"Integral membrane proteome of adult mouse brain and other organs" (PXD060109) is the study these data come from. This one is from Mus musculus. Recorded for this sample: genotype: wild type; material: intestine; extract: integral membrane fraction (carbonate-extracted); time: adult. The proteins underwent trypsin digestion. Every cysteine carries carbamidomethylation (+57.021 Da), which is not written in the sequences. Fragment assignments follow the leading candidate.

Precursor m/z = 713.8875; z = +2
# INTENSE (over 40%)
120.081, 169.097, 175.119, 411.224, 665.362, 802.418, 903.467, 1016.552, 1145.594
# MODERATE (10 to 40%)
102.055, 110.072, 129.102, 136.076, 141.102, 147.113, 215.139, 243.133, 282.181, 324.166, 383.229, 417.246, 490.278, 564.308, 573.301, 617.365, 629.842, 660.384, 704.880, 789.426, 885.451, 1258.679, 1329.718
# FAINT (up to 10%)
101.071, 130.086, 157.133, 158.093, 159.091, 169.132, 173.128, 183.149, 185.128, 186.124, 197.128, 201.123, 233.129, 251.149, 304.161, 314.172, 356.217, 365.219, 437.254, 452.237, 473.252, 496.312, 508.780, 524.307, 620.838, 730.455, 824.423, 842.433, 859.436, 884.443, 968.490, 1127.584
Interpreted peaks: y1 +R at 175.119, y2 +E at 304.161, y3 +L at 417.246, y5 +TF at 665.362, y6 +H at 802.418, y7 +T at 903.467, y7(2+) at 452.237, y8 +I at 1016.552, y8(2+) at 508.780, y9 +E at 1145.594, y9(2+) at 573.301, y10 +L at 1258.679, y10(2+) at 629.842, y11 +A at 1329.718, b2 +PA at 169.097, b3 +L at 282.181, b4 +E at 411.224, b5 +I at 524.307, y1-17 at 158.093, y7-18 at 885.451, y9-18 at 1127.584, y10-18(2+) at 620.838, a2 at 141.102, a4 at 383.229, a5 at 496.312, prec-18(2+) at 704.880, int AL-28 at 157.133, int AL at 185.128, int IT-18 at 197.128, int IT at 215.139, int LE at 243.133, int ALE at 314.172, int LEI at 356.217, immonium E at 102.055, immonium H at 110.072, immonium F at 120.081
Likeliest peptide: PALEITHTFLER, 99%
Chemical formula: C65H103N17O19; Precursor mass error: -0.8 ppm; Intensity explained: 76%; Source protein: Amine oxidase [flavin-containing] A (Maoa, Q64133); Location: 482-493; Taxon: Mus musculus; Cleavage: one end was not made by the enzyme; Stretches of unproven order: T8-F9